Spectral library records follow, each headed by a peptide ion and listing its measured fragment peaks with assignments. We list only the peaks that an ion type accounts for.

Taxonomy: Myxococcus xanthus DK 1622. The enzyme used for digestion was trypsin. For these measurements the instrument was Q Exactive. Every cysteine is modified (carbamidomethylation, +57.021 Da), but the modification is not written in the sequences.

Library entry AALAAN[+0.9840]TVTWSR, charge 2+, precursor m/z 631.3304
115.087 185 a_2
143.082 383 b_2
157.134 263 int AL-CO
175.119 244 y_1
185.129 341 int AL
245.126 42 y_2-NH3
256.166 999 b_3
262.151 91 y_2
299.207 143 a_4
327.202 307 b_4
370.246 65 a_5
398.240 46 b_5
431.201 40 y_3-NH3
448.230 78 y_3
549.277 186 y_4
614.311 42 b_7
648.346 206 y_5
749.394 440 y_6
846.407 51 y_7-H2O
847.402 55 y_7-NH3
864.421 808 y_7
917.439 52 y_8-H2O
935.459 856 y_8
1006.496 520 y_9
Certainty: 99%

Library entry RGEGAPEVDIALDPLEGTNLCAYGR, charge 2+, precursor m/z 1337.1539
214.129 10 b_2
232.140 24 y_2
343.172 80 b_3
395.202 10 y_3
471.232 27 b_5
697.328 53 b_7
796.403 18 b_8
894.397 31 b_9-NH3
911.420 330 b_9
1011.467 102 y_9
1024.500 21 b_10
1208.629 14 b_12
1306.640 57 b_13-NH3
1323.654 979 b_13
1328.132 30 precursor-H2O++
1328.645 137 precursor-NH3++
1332.648 14 y_12-H2O
1333.618 38 y_12-NH3
1350.647 999 y_12
1465.675 24 y_13
1649.777 10 y_15
1662.842 55 b_16
1762.876 176 y_16
1976.973 26 y_18
2203.075 11 y_20
2331.126 24 y_22
Certainty: 99%

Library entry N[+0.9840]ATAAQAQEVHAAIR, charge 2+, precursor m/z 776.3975
158.093 114 y_1-NH3
159.076 232 a_2
173.092 212 int AT
175.119 444 y_1
187.072 176 b_2
200.102 160 int AQ
244.130 113 int ATA
270.108 358 b_3-H2O
271.140 80 int AAQ
288.119 298 b_3
288.203 87 y_2
331.161 41 a_4
341.145 524 b_4-H2O
359.155 190 b_4
359.240 199 y_3
402.200 128 a_5
412.183 152 b_5-H2O
430.192 280 b_5
430.278 287 y_4
497.778 49 y_9++
553.295 134 y_10-NH3++
558.255 47 b_6
561.806 85 y_10++
567.334 512 y_5
597.320 167 y_11++
629.294 110 b_7
632.846 132 y_12++
666.404 321 y_6
683.368 128 y_13++
767.384 54 precursor-H2O++
767.894 93 precursor-NH3++
795.445 371 y_7
886.395 44 b_9
906.466 46 y_8-NH3
923.506 706 y_8
994.540 999 y_9
1105.581 137 y_10-NH3
1122.603 569 y_10
1193.634 546 y_11
1264.669 163 y_12
Certainty: 99%

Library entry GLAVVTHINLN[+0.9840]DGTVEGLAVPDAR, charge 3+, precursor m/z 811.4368
171.113 244 b_2
173.129 39 int VT-CO
175.119 243 y_1
183.113 68 int VT-H2O
185.128 76 int LA
197.129 72 int VP
200.139 119 int IN-CO
201.123 198 int VT
228.134 116 int IN
229.117 202 int LN[+0.9840]
242.150 312 b_3
246.156 999 y_2
286.139 115 int VEG
300.155 55 int EGL
313.224 91 a_4
341.219 191 b_4
441.209 133 y_4-NH3
458.236 690 y_4
557.305 456 y_5
628.342 654 y_6
678.394 97 b_7
694.863 90 b_14-H2O++
741.428 187 y_7
791.485 135 b_8
798.447 797 y_8
905.524 148 b_9
909.484 55 y_9-H2O
927.490 622 y_9
1018.607 269 b_10
1026.557 204 y_10
1133.625 76 b_11
1248.654 120 b_12
1305.691 59 b_13
1388.717 164 b_14-H2O
1406.731 82 b_14
1505.807 34 b_15
Certainty: 90%